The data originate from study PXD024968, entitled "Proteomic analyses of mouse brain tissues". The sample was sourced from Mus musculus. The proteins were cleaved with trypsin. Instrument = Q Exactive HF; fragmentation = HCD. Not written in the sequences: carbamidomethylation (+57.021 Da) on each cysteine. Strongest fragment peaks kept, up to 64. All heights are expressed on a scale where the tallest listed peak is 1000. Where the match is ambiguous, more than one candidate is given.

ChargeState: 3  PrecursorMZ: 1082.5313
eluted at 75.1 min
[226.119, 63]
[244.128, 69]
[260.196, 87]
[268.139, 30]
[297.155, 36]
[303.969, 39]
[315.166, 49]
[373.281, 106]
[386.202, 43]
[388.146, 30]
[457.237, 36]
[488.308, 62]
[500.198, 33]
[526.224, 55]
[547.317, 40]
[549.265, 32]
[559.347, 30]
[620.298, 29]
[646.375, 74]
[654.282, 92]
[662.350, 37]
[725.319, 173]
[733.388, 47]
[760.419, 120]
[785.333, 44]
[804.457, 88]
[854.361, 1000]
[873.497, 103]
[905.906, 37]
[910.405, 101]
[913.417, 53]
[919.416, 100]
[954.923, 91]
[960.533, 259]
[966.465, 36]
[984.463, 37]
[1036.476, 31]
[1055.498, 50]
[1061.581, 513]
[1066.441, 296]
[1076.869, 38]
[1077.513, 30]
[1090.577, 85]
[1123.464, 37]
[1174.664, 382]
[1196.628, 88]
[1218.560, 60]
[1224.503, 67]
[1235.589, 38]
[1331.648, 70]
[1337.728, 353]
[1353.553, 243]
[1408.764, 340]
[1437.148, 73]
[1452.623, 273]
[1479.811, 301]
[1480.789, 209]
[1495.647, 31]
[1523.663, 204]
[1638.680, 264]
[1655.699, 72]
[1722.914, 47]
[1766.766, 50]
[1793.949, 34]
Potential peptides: {"[-17.0265]-QREEQAEPDGTEVADKAAYLTSLNSADLLK": "99%"}
Modified residues: cyclisation to pyroglutamate on the N-terminus
Monoisotopic mass: 3244.5735 Da
Backbone bonds with an ion: 25 of 29
Organism: Mus musculus
Observed mass: 3244.572 Da
Residues the ladder does not order: Q1-R2, P8-D9, L29-K30
Annotation: 854.361 is b7; 1061.581 is y10; 1174.664 is y11; 1337.728 is y12; 1408.764 is y13; 1479.811 is y14; 1066.441 is b9; 1452.623 is b13; 1638.680 is b15; 960.533 is y9; 1353.553 is b12; 1523.663 is b14; 725.319 is b6; 760.419 is y7; 373.281 is y3; 873.497 is y8; 910.405 is b17-H2O(2+); 919.416 is b17(2+); 654.282 is b5; 954.923 is b18(2+); 1196.628 is y23(2+); 804.457 is y15(2+); 260.196 is y2; 1090.577 is y21(2+); 646.375 is y6; 1437.148 is b27(2+); 244.128 is int DK; 1224.503 is b11; 488.308 is y4; 526.224 is b4; 1766.766 is b16; 315.166 is int ADK; 1722.914 is y16; 386.202 is int ADKA; 1123.464 is b10; 1793.949 is y17; 500.198 is int PDGTE; 559.347 is y5; 268.139 is b2; 388.146 is int NSAD